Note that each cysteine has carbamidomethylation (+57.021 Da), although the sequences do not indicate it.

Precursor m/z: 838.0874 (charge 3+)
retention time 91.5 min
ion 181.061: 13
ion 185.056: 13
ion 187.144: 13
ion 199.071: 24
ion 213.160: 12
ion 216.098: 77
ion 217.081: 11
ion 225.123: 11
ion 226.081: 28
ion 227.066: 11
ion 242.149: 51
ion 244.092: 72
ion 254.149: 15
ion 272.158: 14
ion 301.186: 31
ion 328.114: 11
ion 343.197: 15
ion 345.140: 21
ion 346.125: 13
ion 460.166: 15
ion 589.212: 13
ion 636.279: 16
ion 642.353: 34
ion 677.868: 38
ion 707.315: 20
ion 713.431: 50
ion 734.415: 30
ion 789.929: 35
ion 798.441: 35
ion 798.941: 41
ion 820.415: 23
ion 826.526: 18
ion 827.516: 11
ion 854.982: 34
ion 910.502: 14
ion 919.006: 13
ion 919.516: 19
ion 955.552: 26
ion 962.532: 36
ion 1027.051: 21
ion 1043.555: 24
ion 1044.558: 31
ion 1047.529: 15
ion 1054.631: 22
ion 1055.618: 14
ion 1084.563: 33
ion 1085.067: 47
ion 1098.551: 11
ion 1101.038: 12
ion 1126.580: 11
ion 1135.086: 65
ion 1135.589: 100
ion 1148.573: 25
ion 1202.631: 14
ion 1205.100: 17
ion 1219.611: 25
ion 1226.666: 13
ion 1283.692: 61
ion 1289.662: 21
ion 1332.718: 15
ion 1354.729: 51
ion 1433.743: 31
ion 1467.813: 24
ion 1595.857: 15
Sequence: NETDESQIQLAGGDVELPRELAK
Posterior probability: 99%
Close rivals: n/a
Calculated monoisotopic mass: 2511.2453 Da; Mass error: -2.0 ppm; Intensity explained: 72%; Bond coverage: 15 of 22; Taxon: Mus musculus; Residues whose order the peaks leave open: N1-E2, G13-D14, P18-K23
Peak identities:
ion 181.061: 13 unknown
ion 185.056: 13 unknown
ion 187.144: 13 unknown
ion 199.071: 24 int TD-H2O
ion 213.160: 12 unknown
ion 216.098: 77 a(2)
ion 217.081: 11 int TD
ion 225.123: 11 unknown
ion 226.081: 28 b(2)-H2O
ion 227.066: 11 b(2)-NH3
ion 242.149: 51 int QI
ion 244.092: 72 b(2)
ion 254.149: 15 unknown
ion 272.158: 14 unknown
ion 301.186: 31 unknown
ion 328.114: 11 b(3)-NH3
ion 343.197: 15 unknown
ion 345.140: 21 b(3)
ion 346.125: 13 int ETD
ion 460.166: 15 b(4)
ion 589.212: 13 b(5)
ion 636.279: 16 unknown
ion 642.353: 34 y(12) 2+
ion 677.868: 38 y(13) 2+
ion 707.315: 20 unknown
ion 713.431: 50 y(6)
ion 734.415: 30 y(14) 2+
ion 789.929: 35 y(15)-NH3 2+
ion 798.441: 35 y(15) 2+
ion 798.941: 41 y(15) 2+ iso1
ion 820.415: 23 unknown
ion 826.526: 18 y(7)
ion 827.516: 11 unknown
ion 854.982: 34 y(16) 2+
ion 910.502: 14 y(17)-NH3 2+
ion 919.006: 13 y(17) 2+
ion 919.516: 19 unknown
ion 955.552: 26 y(8)
ion 962.532: 36 y(18) 2+
ion 1027.051: 21 y(19) 2+
ion 1043.555: 24 unknown
ion 1044.558: 31 unknown
ion 1047.529: 15 unknown
ion 1054.631: 22 y(9)
ion 1055.618: 14 unknown
ion 1084.563: 33 y(20) 2+
ion 1085.067: 47 y(20) 2+ iso1
ion 1098.551: 11 unknown
ion 1101.038: 12 unknown
ion 1126.580: 11 y(21)-NH3 2+
ion 1135.086: 65 y(21) 2+
ion 1135.589: 100 y(21) 2+ iso1
ion 1148.573: 25 unknown
ion 1202.631: 14 unknown
ion 1205.100: 17 unknown
ion 1219.611: 25 unknown
ion 1226.666: 13 y(11)
ion 1283.692: 61 y(12)
ion 1289.662: 21 unknown
ion 1332.718: 15 unknown
ion 1354.729: 51 y(13)
ion 1433.743: 31 unknown
ion 1467.813: 24 y(14)
ion 1595.857: 15 y(15)

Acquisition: The material is from Mus musculus. Protein digestion was performed with trypsin. Instrument: Q Exactive, HCD.